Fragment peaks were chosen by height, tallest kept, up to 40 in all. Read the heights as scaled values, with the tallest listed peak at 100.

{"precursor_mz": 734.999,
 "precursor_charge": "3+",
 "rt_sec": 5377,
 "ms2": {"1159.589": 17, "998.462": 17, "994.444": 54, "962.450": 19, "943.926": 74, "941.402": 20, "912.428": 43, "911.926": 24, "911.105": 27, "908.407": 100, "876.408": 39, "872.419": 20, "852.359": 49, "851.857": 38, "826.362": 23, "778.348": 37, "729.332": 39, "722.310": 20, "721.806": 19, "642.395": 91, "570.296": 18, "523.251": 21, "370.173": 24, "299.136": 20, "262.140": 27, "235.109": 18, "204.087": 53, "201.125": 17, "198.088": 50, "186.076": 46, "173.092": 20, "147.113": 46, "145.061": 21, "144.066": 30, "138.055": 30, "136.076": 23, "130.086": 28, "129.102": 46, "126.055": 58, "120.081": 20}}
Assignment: GSATALM[Oxidation]IRESEDSTDFNDK, very high
Modified residues: oxidation on M7
Elemental formula: C89H143N25O38S
Bond coverage: 11 of 19
From protein: Small ribosomal subunit protein uS2m (MRPS2, Q9Y399)
Location: 42-61
Residues the ladder does not order: G1-S2, R9-D13, S14-D16, F17-N18
Fragment assignments:
908.41: y15++
943.93: y16++
994.44: y17++
198.09: b3-H2O
852.36: y14++ isotope
147.11: y1
129.10: y1-H2O
912.43: y16-CH4SO++ isotope
876.41: y15-CH4SO++
729.33: parent-NH3+++
851.86: y14++
778.35: y13++
130.09: y1-NH3
262.14: y2
911.93: y16-CH4SO++
826.36: y7
145.06: b2
523.25: y4
173.09: internal AT
299.14: b4-H2O
120.08: imm(F)
722.31: y12++ isotope
962.45: y17-CH4SO++
721.81: y12++

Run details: Organism of origin: Homo sapiens. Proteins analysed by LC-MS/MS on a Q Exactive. Fragmented using HCD.